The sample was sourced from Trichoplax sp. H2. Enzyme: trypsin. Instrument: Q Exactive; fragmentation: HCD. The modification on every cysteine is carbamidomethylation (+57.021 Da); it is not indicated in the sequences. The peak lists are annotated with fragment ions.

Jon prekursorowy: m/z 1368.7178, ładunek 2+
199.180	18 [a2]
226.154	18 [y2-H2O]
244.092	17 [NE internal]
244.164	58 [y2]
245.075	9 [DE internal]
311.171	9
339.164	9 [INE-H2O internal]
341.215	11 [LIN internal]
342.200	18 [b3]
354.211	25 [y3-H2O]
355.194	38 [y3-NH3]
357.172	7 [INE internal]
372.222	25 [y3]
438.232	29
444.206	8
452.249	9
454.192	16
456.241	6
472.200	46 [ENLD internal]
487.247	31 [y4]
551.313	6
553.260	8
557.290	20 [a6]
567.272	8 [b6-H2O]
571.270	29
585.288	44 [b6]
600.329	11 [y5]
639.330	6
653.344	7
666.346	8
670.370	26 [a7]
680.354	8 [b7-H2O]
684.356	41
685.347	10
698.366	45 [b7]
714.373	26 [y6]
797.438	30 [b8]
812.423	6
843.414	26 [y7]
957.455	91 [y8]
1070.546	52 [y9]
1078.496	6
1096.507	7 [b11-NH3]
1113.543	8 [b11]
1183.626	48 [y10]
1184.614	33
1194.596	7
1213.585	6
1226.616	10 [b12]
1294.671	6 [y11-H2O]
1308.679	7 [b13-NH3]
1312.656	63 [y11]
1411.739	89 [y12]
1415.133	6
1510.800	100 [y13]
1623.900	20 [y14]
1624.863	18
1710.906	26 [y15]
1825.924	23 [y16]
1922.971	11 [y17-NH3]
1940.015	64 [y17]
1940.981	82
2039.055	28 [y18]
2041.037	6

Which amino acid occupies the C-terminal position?
Lysine, K.

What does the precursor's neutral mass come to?
2735.421 Da; that is (m/z − 1.00728) times 2.

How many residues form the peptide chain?
25 amino acid residues.

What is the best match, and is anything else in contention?
IIDEGGLVNDSIVVELINENLDQPK, near certain, 99%

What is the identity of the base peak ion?
The ion at m/z 1510.800 is y13, corresponding to the last 13 residues (VVELINENLDQPK), charge 1+.